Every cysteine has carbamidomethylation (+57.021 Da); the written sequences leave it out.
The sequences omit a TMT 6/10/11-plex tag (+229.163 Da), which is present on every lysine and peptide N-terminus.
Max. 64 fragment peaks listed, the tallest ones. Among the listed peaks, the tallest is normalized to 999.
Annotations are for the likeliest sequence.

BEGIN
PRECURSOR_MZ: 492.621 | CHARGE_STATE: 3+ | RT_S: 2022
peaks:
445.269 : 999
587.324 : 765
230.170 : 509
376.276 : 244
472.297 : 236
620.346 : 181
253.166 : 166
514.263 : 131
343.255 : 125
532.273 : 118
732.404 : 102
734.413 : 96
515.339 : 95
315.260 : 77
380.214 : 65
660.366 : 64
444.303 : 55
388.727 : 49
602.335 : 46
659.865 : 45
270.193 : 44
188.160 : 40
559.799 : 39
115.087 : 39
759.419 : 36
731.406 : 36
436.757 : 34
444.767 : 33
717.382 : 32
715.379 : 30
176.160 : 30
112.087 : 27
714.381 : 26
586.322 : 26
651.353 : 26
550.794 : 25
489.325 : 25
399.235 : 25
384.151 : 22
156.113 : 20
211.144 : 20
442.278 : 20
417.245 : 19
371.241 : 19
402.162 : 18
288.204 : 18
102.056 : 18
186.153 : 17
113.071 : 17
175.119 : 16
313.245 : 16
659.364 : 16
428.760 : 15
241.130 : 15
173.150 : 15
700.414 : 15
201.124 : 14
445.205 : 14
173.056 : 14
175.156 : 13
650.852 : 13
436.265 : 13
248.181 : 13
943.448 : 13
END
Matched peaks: 102.056 [Imm-E], 112.087 [Imm-R-NH3], 230.170 [cleaved tag], 270.193 [internal IR], 315.260 [a1], 343.255 [b1], 376.276 [y1], 380.214 [y4-NH3^2], 388.727 [y4^2], 399.235 [internal IRE], 428.760 [b5^2], 436.265 [y5-H2O^2], 436.757 [y5-NH3^2], 444.303 [a2], 445.269 [y5^2], 472.297 [b2], 514.263 [internal EDIR], 550.794 [b7^2], 587.324 [b3], 602.335 [y3-H2O], 620.346 [y3], 700.414 [b4], 759.419 [y4-NH3]
Rank 1: LEDIREDK
Conf.: firm, 99%
Elemental formula: C58[13C]8H112N14[15N]2O21
Monoisotopic mass: 1474.8397 Da
Share of listed intensity explained: 72%
Neutral mass: 1474.841 Da
Order not shown by the fragments: E6-D7

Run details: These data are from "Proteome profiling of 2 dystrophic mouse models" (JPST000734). Source organism: Mus musculus. Experimental condition: strain: C57BL/6 background; material: tibialis anterior muscle; health: mixed: healthy and Duchenne muscular dystrophy models; time: 16 weeks of age; multiplexed genotypes: wild type, mdx, mdx52 (3 mice each); fraction: IEF fraction 35. Enzyme: trypsin. Mass spectrometer: Q Exactive. Fragmentation method: HCD.